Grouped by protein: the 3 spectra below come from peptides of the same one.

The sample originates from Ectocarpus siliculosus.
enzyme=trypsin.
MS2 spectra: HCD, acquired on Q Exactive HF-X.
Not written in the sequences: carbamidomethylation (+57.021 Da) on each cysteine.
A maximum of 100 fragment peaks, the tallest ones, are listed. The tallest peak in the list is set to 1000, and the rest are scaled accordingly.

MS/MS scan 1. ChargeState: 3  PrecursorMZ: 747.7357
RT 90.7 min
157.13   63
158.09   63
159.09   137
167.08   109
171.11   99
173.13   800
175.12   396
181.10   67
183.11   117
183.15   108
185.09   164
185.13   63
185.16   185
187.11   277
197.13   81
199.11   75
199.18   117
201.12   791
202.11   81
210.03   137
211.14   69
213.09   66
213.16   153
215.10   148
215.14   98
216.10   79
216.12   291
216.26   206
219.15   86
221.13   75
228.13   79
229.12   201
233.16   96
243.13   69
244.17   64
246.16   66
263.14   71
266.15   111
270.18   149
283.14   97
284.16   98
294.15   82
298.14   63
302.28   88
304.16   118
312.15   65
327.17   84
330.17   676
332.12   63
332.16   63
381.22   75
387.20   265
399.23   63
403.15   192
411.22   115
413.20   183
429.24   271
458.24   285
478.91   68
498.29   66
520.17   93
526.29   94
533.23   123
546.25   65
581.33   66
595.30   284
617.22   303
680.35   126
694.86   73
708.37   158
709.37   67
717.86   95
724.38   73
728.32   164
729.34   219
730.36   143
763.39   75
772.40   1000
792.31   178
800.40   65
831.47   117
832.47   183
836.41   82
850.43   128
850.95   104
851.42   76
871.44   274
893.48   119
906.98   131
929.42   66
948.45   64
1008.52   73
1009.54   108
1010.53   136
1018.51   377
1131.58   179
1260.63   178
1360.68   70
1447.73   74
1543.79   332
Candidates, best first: {"SIEVLGVPSVELFYLHAPDR": "99%"}
Fragment annotation: 158.09 y1-NH3, 167.08 int(PS-H2O), 171.11 int(LG), 173.13 a2, 175.12 y1, 183.11 b2-H2O, 185.09 int(PS), 185.16 int(VL-CO), 187.11 int(SV), 197.13 int(VP), 201.12 b2, 213.09 int(PD), 213.16 int(VL), 215.14 int(IE-CO), 229.12 int(EV), 243.13 int(IE), 266.15 int(VPS-H2O), 270.18 int(VLG), 284.16 int(VPS), 312.15 b3-H2O, 330.17 b3, 387.20 y3, 411.22 b4-H2O, 413.20 int(PSVE), 429.24 b4, 458.24 y4, 526.29 int(PSVEL), 581.33 b6-H2O, 595.30 y5, 680.35 y11++, 708.37 y6, 763.39 y13-H2O++, 772.40 y13++, 850.43 y15++, 871.44 y7, 906.98 y16++, 1018.51 y8, 1131.58 y9, 1260.63 y10, 1543.79 y13

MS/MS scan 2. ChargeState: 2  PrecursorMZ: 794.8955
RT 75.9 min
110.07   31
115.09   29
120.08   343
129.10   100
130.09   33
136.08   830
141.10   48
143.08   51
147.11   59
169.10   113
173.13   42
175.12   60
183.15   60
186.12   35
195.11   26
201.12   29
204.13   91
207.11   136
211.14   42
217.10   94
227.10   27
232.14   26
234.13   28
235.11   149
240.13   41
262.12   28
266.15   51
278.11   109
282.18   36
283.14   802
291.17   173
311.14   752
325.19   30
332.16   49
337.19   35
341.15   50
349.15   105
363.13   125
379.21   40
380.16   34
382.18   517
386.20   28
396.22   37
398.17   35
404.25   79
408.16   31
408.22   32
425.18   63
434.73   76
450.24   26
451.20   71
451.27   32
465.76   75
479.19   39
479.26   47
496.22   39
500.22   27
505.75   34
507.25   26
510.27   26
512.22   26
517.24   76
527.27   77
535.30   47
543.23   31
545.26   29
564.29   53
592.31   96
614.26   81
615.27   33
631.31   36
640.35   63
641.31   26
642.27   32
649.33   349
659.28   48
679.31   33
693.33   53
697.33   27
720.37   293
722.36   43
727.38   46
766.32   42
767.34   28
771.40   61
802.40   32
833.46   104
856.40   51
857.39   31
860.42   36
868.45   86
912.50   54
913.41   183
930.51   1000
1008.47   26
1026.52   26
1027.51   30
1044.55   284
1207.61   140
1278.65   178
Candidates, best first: {"FYAYNPLAGGMLSGK": "99%"}
Fragment annotation: 120.08 immonium F, 129.10 y1-H2O, 130.09 y1-NH3, 136.08 immonium Y, 147.11 y1, 173.13 int(LS-CO), 183.15 int(PL-CO), 186.12 y2-H2O, 201.12 int(LS), 204.13 y2, 207.11 int(YA-CO), 211.14 int(PL), 235.11 int(YA), 278.11 int(YN), 282.18 int(PLA), 283.14 a2, 291.17 y3, 311.14 b2, 325.19 int(NPL), 332.16 int(MLS), 349.15 int(AYN), 382.18 b3, 396.22 int(NPLA), 398.17 int(YAY), 404.25 y4, 408.22 y9-H2O++, 465.76 y10++, 512.22 int(YAYN), 527.27 int(PLAGGM), 535.30 y5, 592.31 y6, 649.33 y7, 659.28 b5, 720.37 y8, 833.46 y9, 912.50 y10-H2O, 930.51 y10, 1044.55 y11, 1207.61 y12, 1278.65 y13

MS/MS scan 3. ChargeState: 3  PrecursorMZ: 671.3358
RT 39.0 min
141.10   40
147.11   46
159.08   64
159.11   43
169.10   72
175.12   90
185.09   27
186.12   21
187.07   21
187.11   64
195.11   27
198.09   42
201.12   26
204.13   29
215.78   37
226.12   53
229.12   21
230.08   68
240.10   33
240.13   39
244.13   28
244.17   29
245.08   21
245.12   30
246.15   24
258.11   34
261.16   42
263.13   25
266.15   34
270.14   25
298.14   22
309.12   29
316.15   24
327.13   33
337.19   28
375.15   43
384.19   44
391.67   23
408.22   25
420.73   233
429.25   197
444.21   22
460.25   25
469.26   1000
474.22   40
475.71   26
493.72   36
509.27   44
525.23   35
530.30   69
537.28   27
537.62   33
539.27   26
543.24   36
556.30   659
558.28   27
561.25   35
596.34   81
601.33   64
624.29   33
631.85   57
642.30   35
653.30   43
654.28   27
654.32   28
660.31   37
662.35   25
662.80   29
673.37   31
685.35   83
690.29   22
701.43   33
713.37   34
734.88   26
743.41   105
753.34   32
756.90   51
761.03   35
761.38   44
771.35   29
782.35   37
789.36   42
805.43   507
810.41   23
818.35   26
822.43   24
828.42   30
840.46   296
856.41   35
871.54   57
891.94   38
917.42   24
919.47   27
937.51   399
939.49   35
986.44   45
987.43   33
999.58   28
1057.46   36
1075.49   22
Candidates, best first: {"VSTGESVEQSAPPAAATPAGGK": "99%"}
Fragment annotation: 147.11 y1, 159.08 int(TG), 159.11 a2, 169.10 b2-H2O, 186.12 y2-H2O, 187.07 int(GE), 187.11 b2, 195.11 int(PP), 201.12 int(VE-CO), 204.13 y2, 226.12 int(PAG), 229.12 int(VE), 240.10 int(EQ-H2O), 240.13 int(PAA), 244.13 y3-NH3, 258.11 int(EQ), 261.16 y3, 266.15 int(APP), 270.14 b3-H2O, 298.14 int(ESV-H2O), 316.15 int(ESV), 337.19 int(APPA), 375.15 int(STGE), 384.19 int(QSAP), 420.73 y10++, 429.25 y5, 444.21 int(SVEQ), 460.25 y11-H2O++, 469.26 y11++, 474.22 b5, 509.27 int(PPAAAT), 530.30 y6, 543.24 b6-H2O, 561.25 b6, 601.33 y7, 660.31 b7, 743.41 y9, 761.38 y17-NH3++, 771.35 b8-H2O, 789.36 b8, 840.46 y10, 917.42 b9, 937.51 y11, 986.44 b10-H2O, 987.43 b10-NH3, 1075.49 b11

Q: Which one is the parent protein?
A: NADP-dependent oxidoreductase domain-containing protein (Esi_0341_0018, D7FYC6).

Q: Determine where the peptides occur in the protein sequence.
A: VSTGESVEQSAPPAAATPAGGK (2-23), SIEVLGVPSVELFYLHAPDR (120-139), FYAYNPLAGGMLSGK (216-230).

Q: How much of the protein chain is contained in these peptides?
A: They account for 57 of the protein's 348 residues (16%).